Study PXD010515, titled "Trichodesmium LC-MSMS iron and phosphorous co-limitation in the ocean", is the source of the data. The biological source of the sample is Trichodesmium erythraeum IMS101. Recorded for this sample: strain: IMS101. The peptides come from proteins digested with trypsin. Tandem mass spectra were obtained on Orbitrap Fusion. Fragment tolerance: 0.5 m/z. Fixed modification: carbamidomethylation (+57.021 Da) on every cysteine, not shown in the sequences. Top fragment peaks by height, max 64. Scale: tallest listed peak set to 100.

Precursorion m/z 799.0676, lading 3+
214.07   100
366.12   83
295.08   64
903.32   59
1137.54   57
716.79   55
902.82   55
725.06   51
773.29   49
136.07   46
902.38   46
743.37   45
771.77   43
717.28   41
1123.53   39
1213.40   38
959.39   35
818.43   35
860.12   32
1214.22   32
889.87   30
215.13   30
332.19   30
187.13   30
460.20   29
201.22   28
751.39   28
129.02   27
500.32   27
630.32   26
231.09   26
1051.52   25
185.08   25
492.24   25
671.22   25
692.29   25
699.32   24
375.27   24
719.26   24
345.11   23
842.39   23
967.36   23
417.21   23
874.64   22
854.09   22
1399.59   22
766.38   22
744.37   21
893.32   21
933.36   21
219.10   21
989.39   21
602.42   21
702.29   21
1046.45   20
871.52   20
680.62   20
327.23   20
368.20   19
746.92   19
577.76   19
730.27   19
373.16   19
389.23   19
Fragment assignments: 129.02: y1-H2O, 187.13: y3++, 295.08: b2, 366.12: b3, 373.16: y3, 417.21: y7++, 725.06: y13++, 854.09: y16++, 871.52: b8-H2O, 902.82: y17++, 959.39: y18++, 1051.52: y20++, 1213.40: y11, 1214.22: y11 isotope
Candidate peptides:
1. FM(ox)AILPSLGHVGEGHCDGQILK, probable
Modified residues: oxidation on M2
Formula: C105H167N29O31S2
Monoisotopic mass: 2394.1824 Da
Matched intensity: 26%
Cleavages seen: 9 of 21
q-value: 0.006
Protein match: DUF4382 domain-containing protein (Tery_2785, Q110V8)
Species: Trichodesmium erythraeum
Observed mass: 2394.181 Da
Stretches of unproven order: F1-M2, S7-G9, H10-V11, G12-H15, C16-Q19, I20-K22